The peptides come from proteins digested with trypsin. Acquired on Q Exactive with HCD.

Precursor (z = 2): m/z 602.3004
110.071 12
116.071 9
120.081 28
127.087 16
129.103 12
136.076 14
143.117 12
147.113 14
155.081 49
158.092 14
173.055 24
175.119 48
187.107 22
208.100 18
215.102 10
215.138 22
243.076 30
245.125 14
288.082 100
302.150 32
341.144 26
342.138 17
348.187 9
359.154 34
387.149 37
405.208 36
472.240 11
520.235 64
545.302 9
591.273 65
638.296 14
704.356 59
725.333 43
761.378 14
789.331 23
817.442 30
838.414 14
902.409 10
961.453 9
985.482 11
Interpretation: GDDVIIAN[Deamidated]GNSK
Assignment confidence: very high
Modifications: deamidation on N8
Elemental formula: C49H82N14O21
Calculated mass: 1202.5779 Da
Precursor error: +6.9 ppm
Matched intensity: 50%
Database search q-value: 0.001
Neutral mass: 1202.586 Da
Peak annotations: 288.082 -> b3; 591.273 -> y6; 520.235 -> y5; 704.356 -> y7; 387.149 -> b4; 405.208 -> y4; 359.154 -> a4; 817.442 -> y8; 173.055 -> b2; 187.107 -> internal-DV-CO; 147.113 -> y1; 129.103 -> y1-H2O; 215.102 -> internal-DV; 348.187 -> y3